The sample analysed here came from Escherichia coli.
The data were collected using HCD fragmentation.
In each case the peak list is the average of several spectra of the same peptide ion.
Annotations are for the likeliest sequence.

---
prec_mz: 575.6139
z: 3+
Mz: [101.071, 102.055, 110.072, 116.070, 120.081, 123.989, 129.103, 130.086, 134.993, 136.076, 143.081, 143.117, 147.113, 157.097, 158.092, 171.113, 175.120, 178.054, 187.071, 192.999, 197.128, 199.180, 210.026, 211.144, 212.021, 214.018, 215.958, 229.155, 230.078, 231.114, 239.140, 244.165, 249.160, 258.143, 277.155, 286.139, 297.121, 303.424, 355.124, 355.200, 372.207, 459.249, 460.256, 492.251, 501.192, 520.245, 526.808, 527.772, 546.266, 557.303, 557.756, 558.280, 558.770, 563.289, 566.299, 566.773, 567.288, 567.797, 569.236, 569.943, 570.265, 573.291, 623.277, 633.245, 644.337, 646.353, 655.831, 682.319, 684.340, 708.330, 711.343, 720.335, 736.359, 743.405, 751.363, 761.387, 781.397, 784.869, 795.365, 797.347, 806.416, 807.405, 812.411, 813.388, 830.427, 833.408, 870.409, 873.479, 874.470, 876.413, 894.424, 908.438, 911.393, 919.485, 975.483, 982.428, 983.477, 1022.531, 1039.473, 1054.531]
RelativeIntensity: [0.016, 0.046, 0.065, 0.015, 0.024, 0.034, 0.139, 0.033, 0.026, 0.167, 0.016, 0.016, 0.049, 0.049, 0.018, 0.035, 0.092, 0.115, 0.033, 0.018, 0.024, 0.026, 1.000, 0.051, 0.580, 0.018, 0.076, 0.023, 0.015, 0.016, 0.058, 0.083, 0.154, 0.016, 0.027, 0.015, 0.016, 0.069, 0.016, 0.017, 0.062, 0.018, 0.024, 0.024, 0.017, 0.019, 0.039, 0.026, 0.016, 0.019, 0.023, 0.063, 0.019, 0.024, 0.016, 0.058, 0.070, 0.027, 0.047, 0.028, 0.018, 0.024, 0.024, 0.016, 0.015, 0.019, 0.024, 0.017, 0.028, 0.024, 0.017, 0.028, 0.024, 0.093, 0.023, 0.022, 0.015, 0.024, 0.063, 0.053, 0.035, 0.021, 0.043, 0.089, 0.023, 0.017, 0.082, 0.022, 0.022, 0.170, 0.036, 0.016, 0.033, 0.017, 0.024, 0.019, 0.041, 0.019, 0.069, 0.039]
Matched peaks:
175.12	y1
684.34	y5
813.39	y6
870.41	y7
983.48	y8
492.25	y8 2+
1054.53	y9
527.77	y9 2+
563.29	y10 2+
655.83	y12 2+
720.34	y13 2+
784.87	y14 2+
157.10	b2
286.14	b3
158.09	y1-NH3
795.37	y6-H2O
806.42	y7-CH4SO
919.49	y8-CH4SO
460.26	y8-CH4SO 2+
711.34	y13-H2O 2+
894.42	b10-H2O
129.10	a2
258.14	a3
569.94	precursor-NH3 3+
102.06	imm. E
136.08	imm. Y
807.41	y7-CH4SO isotope
Shortlist:
#1 VGEENAAALGEYM(ox)KAR (0.99)
Modifications: oxidation on M13
From protein: Low specificity L-threonine aldolase (ltaE, P75823)
Species: Escherichia coli
Stretches of unproven order: V1-G2, N5-A6, Y12-A15